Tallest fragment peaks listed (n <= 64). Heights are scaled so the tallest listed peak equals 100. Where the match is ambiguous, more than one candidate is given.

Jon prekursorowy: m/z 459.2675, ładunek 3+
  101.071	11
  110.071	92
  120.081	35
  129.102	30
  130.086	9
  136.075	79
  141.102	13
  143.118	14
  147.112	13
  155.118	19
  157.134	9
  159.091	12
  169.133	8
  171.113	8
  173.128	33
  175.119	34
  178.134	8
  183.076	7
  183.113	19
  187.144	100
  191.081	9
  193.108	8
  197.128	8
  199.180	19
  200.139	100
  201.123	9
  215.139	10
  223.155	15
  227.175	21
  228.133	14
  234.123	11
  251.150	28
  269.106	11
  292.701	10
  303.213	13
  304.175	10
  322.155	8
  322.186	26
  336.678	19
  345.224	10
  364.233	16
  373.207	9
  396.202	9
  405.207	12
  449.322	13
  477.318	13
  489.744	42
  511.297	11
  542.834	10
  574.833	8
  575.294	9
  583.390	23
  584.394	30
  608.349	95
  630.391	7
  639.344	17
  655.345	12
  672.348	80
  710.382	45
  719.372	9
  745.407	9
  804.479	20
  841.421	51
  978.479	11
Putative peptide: NILLLHPGPVM[+15.9949]R
Est. probability: 98%
Elemental formula: C62H106N18O15S; Theoretical neutral mass: 1374.7806 Da; Bonds covered: 6 of 11; Order taken from the database: N1-I2, G8-V10
Fragment ions:
immonium H 110.07
y1 175.12
a2 200.14
b2 228.13
y2 322.16
y6^2 336.68
internal LLH 364.23
y7-CH4SO^2 373.21
y7^2 405.21
internal LLLH 477.32
y5-CH4SO 511.30
y10-CH4SO^2 542.83
y10^2 574.83
y5 575.29
y6-CH4SO 608.35
y6 672.35
y7-CH4SO 745.41

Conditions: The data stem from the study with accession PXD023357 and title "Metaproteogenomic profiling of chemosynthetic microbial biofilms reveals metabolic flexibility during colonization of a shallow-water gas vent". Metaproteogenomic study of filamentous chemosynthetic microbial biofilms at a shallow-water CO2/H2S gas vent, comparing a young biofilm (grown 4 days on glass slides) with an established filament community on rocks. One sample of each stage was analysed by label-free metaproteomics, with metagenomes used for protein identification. Recorded for this sample: organism: microbial mat metagenome (Epsilon- and Gammaproteobacteria); material: filamentous microbial biofilm; setting: shallow-water marine gas vent, about 3 m depth; extract: total protein, Laemmli buffer and urea, in-gel trypsin digest; method: label-free nanoLC-MS/MS, C18, Q Exactive HF, data-dependent acquisition. The proteins underwent trypsin digestion.